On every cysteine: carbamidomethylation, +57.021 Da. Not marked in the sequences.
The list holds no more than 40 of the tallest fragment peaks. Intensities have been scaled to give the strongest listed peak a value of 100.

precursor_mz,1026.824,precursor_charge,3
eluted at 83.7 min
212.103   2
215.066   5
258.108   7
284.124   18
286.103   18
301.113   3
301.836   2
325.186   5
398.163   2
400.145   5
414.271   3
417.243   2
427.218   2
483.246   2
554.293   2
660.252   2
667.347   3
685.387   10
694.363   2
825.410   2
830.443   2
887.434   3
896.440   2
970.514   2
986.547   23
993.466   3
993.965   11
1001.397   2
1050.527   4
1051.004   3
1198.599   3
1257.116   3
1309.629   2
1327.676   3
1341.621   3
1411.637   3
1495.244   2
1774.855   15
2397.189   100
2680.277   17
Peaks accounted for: 215.066 (b2), 258.108 (a3), 284.124 (internal-PAD), 286.103 (b3), 301.113 (internal-DAN), 398.163 (internal-DANP), 400.145 (b4), 887.434 (y15++), 986.547 (y8), 993.466 (y17++), 1198.599 (y21++)
Proposed peptide: [Acetyl]-GDANPADPTVLPDFGQDQPDPVRFPNTR, 90%
Modifications: acetylation on the N-terminus
Monoisotopic mass: 3077.4479 Da
Matched intensity: 30%
Organism: Sordaria macrospora
Measured neutral mass: 3077.450 Da
Order not fixed by the main ion series: G1-D2, P5-D7, P8-L11, P12-D13, F14-D20, P21-R28

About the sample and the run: Taxonomy: Sordaria macrospora. Conditions of this sample: strain: R19027 (wild type); genotype: wild type; genome: PRJNA391581; material: mycelium; time: 7 days; medium: BMM liquid medium; method: trypsin digestion, pH 8. Digestion was done with trypsin.